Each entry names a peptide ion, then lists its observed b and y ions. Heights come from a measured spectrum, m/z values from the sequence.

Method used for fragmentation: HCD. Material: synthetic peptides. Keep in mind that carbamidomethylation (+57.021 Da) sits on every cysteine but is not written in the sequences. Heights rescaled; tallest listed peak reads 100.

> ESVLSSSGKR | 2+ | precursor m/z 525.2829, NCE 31
175.119 13 y1
217.082 13 b2
267.653 1 y5^2
311.169 5 y6^2
316.150 22 b3
360.235 4 y3
367.711 16 y7^2
417.246 18 y8^2
429.234 2 b4
447.267 9 y4
460.762 12 y9^2
534.299 29 y5
621.331 100 y6
734.416 59 y7
833.484 12 y8
920.516 2 y9

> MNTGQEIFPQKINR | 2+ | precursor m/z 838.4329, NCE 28
175.119 7 y1
246.091 14 b2
289.162 15 y2
347.138 7 b3
402.246 14 y3
404.160 4 b4
451.764 1 y7^2
530.341 7 y4
532.218 6 b5
572.827 2 y9^2
636.857 6 y10^2
658.399 5 y5
661.261 13 b6
665.367 15 y11^2
715.891 34 y12^2
755.452 100 y6
772.913 12 y13^2
774.345 11 b7
902.521 71 y7
921.413 7 b8
1015.605 32 y8
1144.647 28 y9
1272.706 6 y10
1329.727 11 y11
1387.704 2 b12
1430.775 6 y12
1501.747 2 b13

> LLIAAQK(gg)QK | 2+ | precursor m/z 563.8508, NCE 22
147.113 7 y1
227.175 82 b2
275.171 6 y2
340.259 32 b3
358.706 2 y5^2
394.225 4 y6^2
411.297 16 b4
450.767 100 y7^2
482.334 8 b5
507.309 19 y8^2
517.309 13 y3
610.392 4 b6
645.368 23 y4
716.405 47 y5
787.442 80 y6
852.530 4 b7
900.526 60 y7
980.589 6 b8
1013.610 2 y8

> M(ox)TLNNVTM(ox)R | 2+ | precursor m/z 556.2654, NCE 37
175.119 32 y1
249.090 100 b2
322.154 17 y2
362.174 15 b3
423.202 55 y3
476.217 5 b4
522.270 26 y4
590.260 3 b5
636.313 30 y5
750.356 61 y6
863.440 35 y7
964.488 9 y8

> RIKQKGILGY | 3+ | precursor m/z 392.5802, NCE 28
182.081 70 y1
239.103 41 y2
270.192 3 b2
327.724 6 b5^2
352.187 2 y3
356.235 8 b6^2
398.287 5 b3
412.777 36 b7^2
469.319 75 b8^2
497.830 100 b9^2
526.346 5 b4
650.387 1 y6
654.441 5 b5
711.462 6 b6
824.547 6 b7

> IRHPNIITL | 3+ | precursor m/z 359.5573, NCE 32
132.102 22 y1
233.150 6 y2
270.192 9 b2
309.677 100 b5^2
366.219 16 b6^2
407.251 29 b3
618.347 41 b5
731.431 16 b6
844.515 1 b7